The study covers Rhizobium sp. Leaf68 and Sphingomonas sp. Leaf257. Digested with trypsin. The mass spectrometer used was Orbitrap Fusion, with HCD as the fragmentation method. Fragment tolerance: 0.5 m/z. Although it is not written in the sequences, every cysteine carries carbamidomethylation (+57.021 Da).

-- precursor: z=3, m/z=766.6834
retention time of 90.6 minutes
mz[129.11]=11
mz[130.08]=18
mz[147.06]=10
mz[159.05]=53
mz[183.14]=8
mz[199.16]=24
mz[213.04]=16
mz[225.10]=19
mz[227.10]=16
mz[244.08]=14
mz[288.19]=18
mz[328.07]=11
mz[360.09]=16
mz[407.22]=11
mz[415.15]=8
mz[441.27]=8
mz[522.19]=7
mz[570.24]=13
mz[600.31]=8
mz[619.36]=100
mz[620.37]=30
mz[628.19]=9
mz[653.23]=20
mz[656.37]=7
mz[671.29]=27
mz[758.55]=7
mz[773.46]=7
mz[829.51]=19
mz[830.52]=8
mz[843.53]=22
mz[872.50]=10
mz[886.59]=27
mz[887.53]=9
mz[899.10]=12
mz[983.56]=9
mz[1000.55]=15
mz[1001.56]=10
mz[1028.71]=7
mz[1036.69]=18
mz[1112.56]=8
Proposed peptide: SHTDETPDDGGWNGPIPDFLK (secure)
Mods: none
Molecular formula: C101H144N26O36
Error: +2.1 ppm
Assignments: 129.11 is y1-H2O; 130.08 is y1-NH3; 147.06 is y1; 159.05 is imm. W; 225.10 is b2; 407.22 is y3; 415.15 is y7++; 441.27 is b4; 522.19 is y4; 570.24 is b5; 619.36 is y5; 620.37 is y5 isotope; 653.23 is b6-H2O; 671.29 is b6; 829.51 is y7; 830.52 is y7 isotope; 886.59 is y8; 887.53 is y8 isotope; 983.56 is y9-NH3; 1000.55 is y9; 1001.56 is y9 isotope; 1028.71 is y19-H2O++; 1112.56 is b11